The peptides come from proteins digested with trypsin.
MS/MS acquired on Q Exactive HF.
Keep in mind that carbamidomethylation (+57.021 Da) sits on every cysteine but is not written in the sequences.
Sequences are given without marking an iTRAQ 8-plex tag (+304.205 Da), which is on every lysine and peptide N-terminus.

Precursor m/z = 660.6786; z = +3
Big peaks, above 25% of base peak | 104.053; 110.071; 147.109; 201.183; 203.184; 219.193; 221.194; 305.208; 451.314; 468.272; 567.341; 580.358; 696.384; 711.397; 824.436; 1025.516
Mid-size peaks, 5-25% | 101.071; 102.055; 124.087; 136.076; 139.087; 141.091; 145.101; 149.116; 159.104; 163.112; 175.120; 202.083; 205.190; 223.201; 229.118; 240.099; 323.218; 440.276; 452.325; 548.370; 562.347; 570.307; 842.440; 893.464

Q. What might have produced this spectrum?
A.
* YVEQSNLMMEK 0.99

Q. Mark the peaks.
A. 468.272 is b1 | 451.314 is y1 | 567.341 is b2 | 696.384 is b3 | 104.053 is immonium M | 1025.516 is b6 | 580.358 is y2 | 711.397 is y3 | 305.208 is intact tag | 824.436 is b4 | 102.055 is immonium E | 101.071 is immonium Q | 136.076 is immonium Y | 440.276 is a1 | 893.464 is b5-H2O | 842.440 is y4 | 562.347 is y2-H2O | 229.118 is int. VE | 202.083 is int. SN

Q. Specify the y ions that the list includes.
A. y1, y2, y3 and y4.

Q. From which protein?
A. peptidylprolyl isomerase (FKBP15, A0A452GB21), residues 582 to 592 (other genes whose proteins hold it: 8).

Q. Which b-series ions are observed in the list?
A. b1, b2, b3, b4 and b6.